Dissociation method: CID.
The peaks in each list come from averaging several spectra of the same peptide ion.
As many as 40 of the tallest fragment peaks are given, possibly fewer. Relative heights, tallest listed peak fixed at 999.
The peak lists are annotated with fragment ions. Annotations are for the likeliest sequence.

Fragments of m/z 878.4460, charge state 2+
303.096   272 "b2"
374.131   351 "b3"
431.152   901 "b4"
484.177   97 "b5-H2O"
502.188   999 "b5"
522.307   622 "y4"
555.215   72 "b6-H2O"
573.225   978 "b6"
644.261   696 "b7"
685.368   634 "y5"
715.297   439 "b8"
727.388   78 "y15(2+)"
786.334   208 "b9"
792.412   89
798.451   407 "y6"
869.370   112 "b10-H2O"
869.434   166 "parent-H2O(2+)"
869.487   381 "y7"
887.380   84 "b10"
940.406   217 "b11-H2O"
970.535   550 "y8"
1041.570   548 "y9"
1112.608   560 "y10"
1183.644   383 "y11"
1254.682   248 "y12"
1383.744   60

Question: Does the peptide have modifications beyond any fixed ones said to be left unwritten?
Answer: The answer is yes: acetylation on the N-terminus.

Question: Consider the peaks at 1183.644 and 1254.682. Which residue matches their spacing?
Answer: Taking the difference yields 71.038, in agreement with alanine (A), residue mass 71.037.

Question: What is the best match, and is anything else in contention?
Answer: (+42.01)-MEAGAAAAATAIYPLHR - high

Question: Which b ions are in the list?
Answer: b2, b3, b4, b5, b6, b7, b8, b9 and b10.

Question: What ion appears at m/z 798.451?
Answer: You are looking at y6 at m/z 798.451, which corresponds to the last 6 residues (IYPLHR), charge 1+.